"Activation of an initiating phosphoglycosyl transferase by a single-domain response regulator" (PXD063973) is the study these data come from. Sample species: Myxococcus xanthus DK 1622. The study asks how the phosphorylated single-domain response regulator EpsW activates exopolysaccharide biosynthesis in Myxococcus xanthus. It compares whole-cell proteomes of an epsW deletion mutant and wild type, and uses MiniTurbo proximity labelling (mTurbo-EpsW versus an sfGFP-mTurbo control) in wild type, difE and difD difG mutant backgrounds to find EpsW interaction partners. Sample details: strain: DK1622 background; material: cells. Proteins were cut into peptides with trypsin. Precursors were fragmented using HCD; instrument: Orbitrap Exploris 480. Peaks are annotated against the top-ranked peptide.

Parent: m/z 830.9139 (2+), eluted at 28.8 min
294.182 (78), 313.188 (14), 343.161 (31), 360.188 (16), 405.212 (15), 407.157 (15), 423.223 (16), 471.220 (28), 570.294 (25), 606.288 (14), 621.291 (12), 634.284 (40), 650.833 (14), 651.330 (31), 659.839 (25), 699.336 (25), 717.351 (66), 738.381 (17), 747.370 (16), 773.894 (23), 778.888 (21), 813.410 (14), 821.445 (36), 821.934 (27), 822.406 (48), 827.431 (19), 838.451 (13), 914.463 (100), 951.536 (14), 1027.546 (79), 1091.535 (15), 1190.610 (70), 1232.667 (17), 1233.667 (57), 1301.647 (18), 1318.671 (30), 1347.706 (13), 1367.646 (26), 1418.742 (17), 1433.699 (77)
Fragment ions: 294.182 (y2); 423.223 (y3); 570.294 (y4); 699.336 (y5); 827.431 (y6); 914.463 (y7); 1027.546 (y8); 1190.610 (y9); 1318.671 (y10); 659.839 (y10++); 1433.699 (y11); 717.351 (y11++); 773.894 (y12++); 343.161 (b3); 471.220 (b4); 634.284 (b5); 747.370 (b6); 1091.535 (b9); 1367.646 (b11); 405.212 (y3-H2O); 1301.647 (y10-NH3); 650.833 (y10-H2O++); 651.330 (y10-NH3++); 606.288 (a5); 822.406 (prec-NH3++); 407.157 (DQY internal)
Top candidate: NLDQYISKEFEFK (0.99)
Mass error: -0.7 ppm
Matched intensity: 77%
Species: Myxococcus xanthus
Neutral mass: 1659.813 Da
Residues whose order the peaks leave open: F12-K13